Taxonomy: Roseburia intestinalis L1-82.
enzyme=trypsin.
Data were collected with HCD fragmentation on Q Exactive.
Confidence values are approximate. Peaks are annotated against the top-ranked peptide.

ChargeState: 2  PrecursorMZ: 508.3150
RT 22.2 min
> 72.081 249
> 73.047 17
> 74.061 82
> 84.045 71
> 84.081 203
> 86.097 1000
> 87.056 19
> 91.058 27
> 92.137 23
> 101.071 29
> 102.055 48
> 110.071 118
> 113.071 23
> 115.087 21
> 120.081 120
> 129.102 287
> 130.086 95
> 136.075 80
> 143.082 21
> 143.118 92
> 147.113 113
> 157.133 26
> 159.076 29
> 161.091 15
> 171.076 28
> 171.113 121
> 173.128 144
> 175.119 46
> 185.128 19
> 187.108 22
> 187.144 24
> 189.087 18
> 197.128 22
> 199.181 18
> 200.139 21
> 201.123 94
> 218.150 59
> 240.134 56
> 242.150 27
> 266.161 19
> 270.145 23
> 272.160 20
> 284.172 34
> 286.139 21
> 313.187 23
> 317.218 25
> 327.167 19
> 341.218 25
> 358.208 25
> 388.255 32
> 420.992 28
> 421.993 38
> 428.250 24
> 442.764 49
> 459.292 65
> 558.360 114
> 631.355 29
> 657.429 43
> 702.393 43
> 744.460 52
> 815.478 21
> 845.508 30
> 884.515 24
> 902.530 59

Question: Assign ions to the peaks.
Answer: Imm-V 72.081; Imm-T 74.061; Imm-K-NH3 84.081; Imm-L/I 86.097; int. AA-CO 115.087; y1-H2O 129.102; y1-NH3 130.086; int. AA 143.082; a2 143.118; y1 147.113; int. GT 159.076; int. TS-CO 161.091; int. TS-H2O 171.076; b2 171.113; int. SV 187.108; int. TS 189.087; y2-H2O 200.139; y2-NH3 201.123; y2 218.150; int. VAA 242.150; b3 272.160; int. AAVA 313.187; y3 317.218; int. VVAA 341.218; y4 388.255; y10-H2O^2+ 442.764; y5 459.292; y6 558.360; y7 657.429; y8 744.460; y9 845.508; y10-H2O 884.515; y10 902.530

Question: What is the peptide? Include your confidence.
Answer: IGTSVVAAVAK 0.99